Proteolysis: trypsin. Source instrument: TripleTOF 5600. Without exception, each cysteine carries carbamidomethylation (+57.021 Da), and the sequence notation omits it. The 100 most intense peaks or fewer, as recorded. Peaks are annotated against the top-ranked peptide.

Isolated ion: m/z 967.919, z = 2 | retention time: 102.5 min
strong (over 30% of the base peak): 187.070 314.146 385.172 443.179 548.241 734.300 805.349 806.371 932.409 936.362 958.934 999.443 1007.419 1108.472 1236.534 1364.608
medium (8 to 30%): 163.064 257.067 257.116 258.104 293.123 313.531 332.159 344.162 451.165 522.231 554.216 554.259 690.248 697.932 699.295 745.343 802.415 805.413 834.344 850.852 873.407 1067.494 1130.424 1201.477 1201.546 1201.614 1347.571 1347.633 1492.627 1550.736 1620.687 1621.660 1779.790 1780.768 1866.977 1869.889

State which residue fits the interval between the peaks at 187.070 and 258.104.
Gap of 71.034 observed, consistent with residue mass 71.037 for alanine (A).

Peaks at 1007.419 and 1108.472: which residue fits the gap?
The residue mass of threonine (T) is 101.048, which matches the gap of 101.053.

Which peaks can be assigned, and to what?
- 187.070: b2
- 258.104: b3
- 314.146: y3
- 443.179: b5
- 548.241: y5
- 554.216: b6-NH3
- 699.295: b7
- 734.300: y7
- 805.349: y8
- 999.443: b10
- 1007.419: y10
- 1108.472: y11
- 1201.546: b12
- 1236.534: y12
- 1347.571: y13-NH3
- 1364.608: y13
- 1492.627: y14
- 1620.687: y15
- 1621.660: b16
- 1779.790: b18

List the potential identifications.
DAAGQQQQTAMAGEYAGTH (0.99)

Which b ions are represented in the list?
b2, b3, b5, b7, b10, b12, b16 and b18.